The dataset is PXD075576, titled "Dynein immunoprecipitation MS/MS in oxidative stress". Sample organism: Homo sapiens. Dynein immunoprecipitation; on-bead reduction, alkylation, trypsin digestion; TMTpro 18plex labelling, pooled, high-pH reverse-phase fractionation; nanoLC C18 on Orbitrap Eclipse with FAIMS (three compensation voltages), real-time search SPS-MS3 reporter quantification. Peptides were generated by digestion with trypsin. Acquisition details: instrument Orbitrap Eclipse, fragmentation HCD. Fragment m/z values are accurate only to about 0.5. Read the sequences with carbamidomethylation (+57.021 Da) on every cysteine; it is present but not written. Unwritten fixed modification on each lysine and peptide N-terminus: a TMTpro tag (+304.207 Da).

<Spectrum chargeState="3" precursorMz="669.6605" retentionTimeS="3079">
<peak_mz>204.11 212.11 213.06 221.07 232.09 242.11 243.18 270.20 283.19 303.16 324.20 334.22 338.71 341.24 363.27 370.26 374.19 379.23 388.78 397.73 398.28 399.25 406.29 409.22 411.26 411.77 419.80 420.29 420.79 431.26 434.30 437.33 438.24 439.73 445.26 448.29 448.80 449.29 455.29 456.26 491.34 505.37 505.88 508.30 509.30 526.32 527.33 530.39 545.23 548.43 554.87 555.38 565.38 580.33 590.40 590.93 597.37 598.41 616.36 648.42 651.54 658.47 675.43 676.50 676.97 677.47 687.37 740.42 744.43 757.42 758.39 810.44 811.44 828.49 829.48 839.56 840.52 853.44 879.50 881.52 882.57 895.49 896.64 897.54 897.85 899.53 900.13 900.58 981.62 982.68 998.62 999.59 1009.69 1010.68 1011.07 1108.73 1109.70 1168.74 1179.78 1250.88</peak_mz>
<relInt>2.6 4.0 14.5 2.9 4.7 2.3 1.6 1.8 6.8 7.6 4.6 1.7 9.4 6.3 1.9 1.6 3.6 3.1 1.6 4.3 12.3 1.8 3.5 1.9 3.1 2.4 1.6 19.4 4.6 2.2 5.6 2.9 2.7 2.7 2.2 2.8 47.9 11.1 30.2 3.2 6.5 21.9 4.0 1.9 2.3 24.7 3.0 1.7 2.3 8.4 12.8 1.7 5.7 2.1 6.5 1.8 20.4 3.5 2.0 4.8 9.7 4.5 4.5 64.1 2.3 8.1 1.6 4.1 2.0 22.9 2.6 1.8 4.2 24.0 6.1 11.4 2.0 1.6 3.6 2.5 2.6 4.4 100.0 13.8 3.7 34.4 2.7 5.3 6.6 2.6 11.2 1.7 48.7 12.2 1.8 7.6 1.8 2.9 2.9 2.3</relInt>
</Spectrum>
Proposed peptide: EGGQYGLVAACAAGGQGH
Probability correct: 0.99
Modifications: only the fixed ones; Chemical formula: C78[13C]7H132N24[15N]2O28S; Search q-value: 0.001; Taxon: Homo sapiens; Peptide ends: one end was not made by the enzyme; Stretches of unproven order: G17-H18
Interpreted peaks:
y2: 213.06
b4^2+: 338.71
y3: 341.24
y4: 398.28
y4 iso1: 399.25
b5^2+: 420.29
b1: 434.30
y5-H2O: 437.33
b6^2+: 448.80
y5: 455.29
y5 iso1: 456.26
b7^2+: 505.37
y6-NH3: 509.30
y6: 526.32
y6 iso1: 527.33
b3: 548.43
b8^2+: 554.87
y7-NH3: 580.33
y7: 597.37
y7 iso1: 598.41
b4-H2O: 658.47
b4: 676.50
y8-NH3: 740.42
y8: 757.42
y8 iso1: 758.39
y9: 828.49
y9 iso1: 829.48
b5: 839.56
b5 iso1: 840.52
b6-NH3: 879.50
b6: 896.64
b6 iso1: 897.54
y10: 899.53
y11: 998.62
y11 iso1: 999.59
b7: 1009.69
b7 iso1: 1010.68
b8: 1108.73
b8 iso1: 1109.70
y13: 1168.74
b9: 1179.78
b10: 1250.88